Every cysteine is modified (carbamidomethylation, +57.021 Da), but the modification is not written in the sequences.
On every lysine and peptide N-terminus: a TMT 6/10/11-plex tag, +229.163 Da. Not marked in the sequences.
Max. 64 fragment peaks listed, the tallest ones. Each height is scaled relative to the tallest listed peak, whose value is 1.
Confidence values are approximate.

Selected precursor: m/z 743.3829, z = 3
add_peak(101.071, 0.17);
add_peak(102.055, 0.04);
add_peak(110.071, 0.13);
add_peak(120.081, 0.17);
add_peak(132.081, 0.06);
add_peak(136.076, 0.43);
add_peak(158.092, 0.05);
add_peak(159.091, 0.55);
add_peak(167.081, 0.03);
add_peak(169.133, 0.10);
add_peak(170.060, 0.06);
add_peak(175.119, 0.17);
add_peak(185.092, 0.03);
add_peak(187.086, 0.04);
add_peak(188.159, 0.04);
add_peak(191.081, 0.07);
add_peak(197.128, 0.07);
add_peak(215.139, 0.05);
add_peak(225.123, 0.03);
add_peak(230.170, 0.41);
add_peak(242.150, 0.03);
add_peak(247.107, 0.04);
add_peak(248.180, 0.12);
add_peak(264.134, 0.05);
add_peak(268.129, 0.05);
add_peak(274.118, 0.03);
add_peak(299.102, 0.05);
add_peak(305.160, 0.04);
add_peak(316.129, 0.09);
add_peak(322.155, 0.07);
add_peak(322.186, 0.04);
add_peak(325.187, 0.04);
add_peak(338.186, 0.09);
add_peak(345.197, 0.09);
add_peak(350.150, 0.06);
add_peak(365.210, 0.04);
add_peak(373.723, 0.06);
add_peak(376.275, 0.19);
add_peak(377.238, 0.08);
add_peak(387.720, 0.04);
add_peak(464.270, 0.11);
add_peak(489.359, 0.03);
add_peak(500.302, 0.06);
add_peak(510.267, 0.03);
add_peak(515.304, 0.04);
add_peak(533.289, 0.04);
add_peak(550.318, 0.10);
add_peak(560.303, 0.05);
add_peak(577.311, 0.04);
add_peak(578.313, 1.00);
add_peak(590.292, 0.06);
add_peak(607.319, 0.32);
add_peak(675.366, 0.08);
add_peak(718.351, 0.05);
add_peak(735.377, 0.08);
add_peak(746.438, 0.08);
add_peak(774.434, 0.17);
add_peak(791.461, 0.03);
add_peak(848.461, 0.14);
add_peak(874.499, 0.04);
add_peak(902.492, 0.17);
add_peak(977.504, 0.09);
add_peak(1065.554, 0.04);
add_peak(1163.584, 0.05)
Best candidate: FSNPVQYWEIQPSTFR (confidence 99%)
PTMs: only the fixed ones
Molecular formula: C102[13C]4H151N24[15N]O28
Calculated mass: 2227.1265 Da
Precursor error: +0.2 ppm
Protein: Decorin (DCN, P07585)
Precursor neutral mass: 2227.127 Da
Termini: one end was not made by the enzyme
Fragment annotation:
- 101.071: immonium Q
- 102.055: immonium E
- 120.081: immonium F
- 136.076: immonium Y
- 158.092: y1-NH3
- 159.091: immonium W
- 167.081: int(PS-H2O)
- 169.133: int(PV-CO)
- 175.119: y1
- 185.092: int(PS)
- 197.128: int(PV)
- 230.170: tag ion
- 242.150: int(IQ)
- 305.160: y2-NH3
- 316.129: int(WE)
- 322.155: int(YW-CO)
- 322.186: y2
- 325.187: int(PVQ)
- 350.150: int(YW)
- 377.238: b1
- 464.270: b2
- 510.267: y4
- 550.318: a3
- 560.303: b3-H2O
- 578.313: b3
- 590.292: y5-NH3
- 607.319: y5
- 675.366: b4
- 718.351: y6-NH3
- 735.377: y6
- 746.438: a5
- 774.434: b5
- 848.461: y7
- 874.499: a6
- 902.492: b6
- 977.504: y8
- 1065.554: b7
- 1163.584: y9

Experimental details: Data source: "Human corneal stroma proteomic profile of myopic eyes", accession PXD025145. Sample from Homo sapiens. Cross-sectional case-control study comparing the corneal stroma proteome of eyes with low versus high myopia, using lenticules removed during small incision lenticule extraction surgery. Nine eyes per group were pooled into three mixtures per group, labelled with TMT and analysed together in one multiplex split into fractions; key proteins were validated by PRM. Recorded for this sample: run type: fraction series; material: corneal stroma tissue (surgical lenticule); clinical group: myopia; tmt channels: low myopia (3 pools) and high myopia (3 pools); fraction: fraction 14. Cleaved with trypsin. The measurements used Q Exactive as the mass spectrometer and HCD for fragmentation.